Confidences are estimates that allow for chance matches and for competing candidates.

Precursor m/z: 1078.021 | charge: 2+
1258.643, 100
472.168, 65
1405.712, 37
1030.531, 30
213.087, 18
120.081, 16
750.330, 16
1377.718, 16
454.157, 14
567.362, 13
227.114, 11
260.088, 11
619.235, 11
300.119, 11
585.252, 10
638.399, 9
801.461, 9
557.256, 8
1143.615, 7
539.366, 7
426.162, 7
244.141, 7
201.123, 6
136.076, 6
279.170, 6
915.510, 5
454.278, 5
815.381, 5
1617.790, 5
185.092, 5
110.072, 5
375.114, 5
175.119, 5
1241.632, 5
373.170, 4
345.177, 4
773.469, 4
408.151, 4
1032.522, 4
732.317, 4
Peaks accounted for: y2 +IF (279.170), y7 (750.330), b2 +SR (244.141), b4 +PI (454.278), b5 +I (567.362), b6 +A (638.399), b7 +Y (801.461), b8 +N (915.510), b9 +D (1030.531), b10 +L (1143.615), b11 +D (1258.643), b12 +F (1405.712), b14 +PD (1617.790), y7-18 (732.317), b2-17 (227.114), a5 (539.366), a7 (773.469), a12 (1377.718), internal-PD-28 (185.092), internal-PD (213.087), internal-DSG (260.088), internal-PDS (300.119), internal-SGDI (373.170), internal-DSGD (375.114), internal-PDSGD (472.168), internal-PDSGDI (585.252), imm(F) (120.081), imm(Y) (136.076)
Matches:
1. SRPIIAYNDLDFPDSGDIF | confident, 99%
PTMs: none | Elemental formula: C98H143N23O32 | Bond coverage: 12 of 18 | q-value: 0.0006 | Protein match: Serrate RNA effector molecule homolog (LOC118279610, A0A9R0DWT5) | Location: 866-884 | Observed mass: 2154.027 Da

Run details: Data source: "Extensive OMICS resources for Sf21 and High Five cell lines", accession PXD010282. Organisms in this study: Spodoptera frugiperda and Trichoplusia ni. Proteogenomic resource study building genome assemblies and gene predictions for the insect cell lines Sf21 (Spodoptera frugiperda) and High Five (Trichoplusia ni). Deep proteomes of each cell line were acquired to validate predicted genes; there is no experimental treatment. Sample details: strain: Sf21; material: cells; extract: tryptic peptides, high pH reversed-phase prefractionated; method: MaxQuant Andromeda peak list, HCD FTMS. Proteolysis was carried out with trypsin. Fragment m/z values are singly charged equivalents where a charge could be assigned, and as recorded otherwise.